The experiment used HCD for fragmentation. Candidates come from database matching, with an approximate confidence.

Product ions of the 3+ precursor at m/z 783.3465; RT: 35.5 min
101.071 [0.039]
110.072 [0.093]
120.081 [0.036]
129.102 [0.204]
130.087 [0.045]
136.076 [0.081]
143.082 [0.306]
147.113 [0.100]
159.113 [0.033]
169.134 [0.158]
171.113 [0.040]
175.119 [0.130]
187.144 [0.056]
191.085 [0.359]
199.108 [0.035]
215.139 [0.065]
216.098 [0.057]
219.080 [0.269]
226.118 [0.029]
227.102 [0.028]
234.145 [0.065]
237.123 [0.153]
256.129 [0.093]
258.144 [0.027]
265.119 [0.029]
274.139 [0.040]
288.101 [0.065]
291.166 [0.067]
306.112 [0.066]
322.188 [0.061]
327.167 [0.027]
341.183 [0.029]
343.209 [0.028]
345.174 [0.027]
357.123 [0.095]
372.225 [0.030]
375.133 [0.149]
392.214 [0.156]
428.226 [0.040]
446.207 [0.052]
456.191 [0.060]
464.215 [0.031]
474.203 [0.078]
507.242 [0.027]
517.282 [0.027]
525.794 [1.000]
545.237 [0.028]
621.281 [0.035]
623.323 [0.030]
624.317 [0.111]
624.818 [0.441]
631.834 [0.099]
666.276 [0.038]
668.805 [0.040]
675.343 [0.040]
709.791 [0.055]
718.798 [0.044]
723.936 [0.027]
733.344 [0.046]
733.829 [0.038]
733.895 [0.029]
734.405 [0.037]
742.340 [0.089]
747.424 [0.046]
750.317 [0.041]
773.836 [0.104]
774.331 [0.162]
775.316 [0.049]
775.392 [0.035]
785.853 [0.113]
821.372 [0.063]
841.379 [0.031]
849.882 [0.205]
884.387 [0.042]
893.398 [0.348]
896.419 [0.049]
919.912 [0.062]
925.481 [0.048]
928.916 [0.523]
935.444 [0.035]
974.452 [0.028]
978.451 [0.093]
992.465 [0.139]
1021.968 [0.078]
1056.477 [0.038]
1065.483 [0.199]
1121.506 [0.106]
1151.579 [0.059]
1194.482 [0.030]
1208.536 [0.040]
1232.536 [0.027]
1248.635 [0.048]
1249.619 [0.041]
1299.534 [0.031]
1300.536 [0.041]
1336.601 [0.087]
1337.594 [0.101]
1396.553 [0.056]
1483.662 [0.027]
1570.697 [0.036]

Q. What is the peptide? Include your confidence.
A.
1. SMSSVASGASFSQEGGKENDTGSK (firm)

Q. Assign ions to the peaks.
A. 928.916 [y19++]; 191.085 [a2]; 893.398 [y18++]; 219.080 [b2]; 849.882 [y17++]; 129.102 [y1-H2O]; 1065.483 [y22++]; 392.214 [y4]; 375.133 [b4-H2O]; 992.465 [y10]; 785.853 [y15++]; 1121.506 [y11]; 1337.594 [y13 M+1]; 147.113 [y1]; 978.451 [y20++]; 742.340 [y14++]; 1336.601 [y13]; 1021.968 [y21++]; 474.203 [b5-H2O]; 291.166 [y3]; 306.112 [b3]; 234.145 [y2]; 288.101 [b3-H2O]; 821.372 [y16++]; 919.912 [y19-H2O++]; 216.098 [internal SQ]; 130.087 [y1-NH3]; 884.387 [y18-H2O++]; 274.139 [y3-NH3]; 668.805 [y13++]; 171.113 [internal VA]; 101.071 [imm Q]; 733.829 [y14-NH3++]; 1056.477 [y22-H2O++]; 1570.697 [y15]; 120.081 [imm F]; 621.281 [y6]; 935.444 [y9]; 974.452 [y10-H2O]; 545.237 [b6-H2O]; 507.242 [y5]; 1483.662 [y14]; 345.174 [internal SSVA]; 1232.536 [y12-NH3]; 258.144 [internal KE]

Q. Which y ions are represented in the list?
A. y1, y2, y3, y4, y5, y6, y9, y10, y11, y13, y14, y15, y16, y17, y18, y19, y20, y21 and y22.

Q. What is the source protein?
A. Rho guanine nucleotide exchange factor 12 (ARHGEF12, Q9NZN5), residues 665 to 688.

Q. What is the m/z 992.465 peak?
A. That's y10 at m/z 992.465, in other words the last 10 residues (GGKENDTGSK), charge 1+.